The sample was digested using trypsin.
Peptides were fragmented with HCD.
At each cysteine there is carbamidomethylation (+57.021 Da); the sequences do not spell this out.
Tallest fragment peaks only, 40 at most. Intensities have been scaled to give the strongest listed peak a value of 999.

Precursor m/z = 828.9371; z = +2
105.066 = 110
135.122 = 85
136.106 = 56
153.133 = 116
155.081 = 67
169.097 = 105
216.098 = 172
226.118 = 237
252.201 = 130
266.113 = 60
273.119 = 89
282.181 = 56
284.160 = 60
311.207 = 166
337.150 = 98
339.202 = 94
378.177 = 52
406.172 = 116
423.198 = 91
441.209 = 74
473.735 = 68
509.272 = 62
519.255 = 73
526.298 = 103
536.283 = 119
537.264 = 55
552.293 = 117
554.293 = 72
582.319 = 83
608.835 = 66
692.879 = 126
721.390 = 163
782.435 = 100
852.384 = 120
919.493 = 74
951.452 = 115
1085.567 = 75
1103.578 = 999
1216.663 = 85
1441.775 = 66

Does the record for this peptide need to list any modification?
Yes (a heavy SILAC label on K16).

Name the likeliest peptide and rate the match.
SQGPALPSHSLSNEVK(+6) - very high

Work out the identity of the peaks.
135.12 y1-H2O, 136.11 y1-NH3, 153.13 y1, 155.08 internal-GP, 169.10 internal-PA, 216.10 b2, 226.12 internal-GPA, 252.20 y2, 273.12 b3, 282.18 internal-PAL, 339.20 internal-GPAL, 423.20 b5-H2O, 441.21 b5, 526.30 a6, 536.28 b6-H2O, 537.26 b6-NH3, 552.29 y10++, 554.29 b6, 582.32 y5, 608.84 y11++, 692.88 y13++, 721.39 y14++, 782.44 y7, 919.49 y8, 1085.57 y10-H2O, 1103.58 y10, 1216.66 y11, 1441.78 y14

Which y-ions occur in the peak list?
y1, y2, y5, y7, y8, y10, y11, y13 and y14.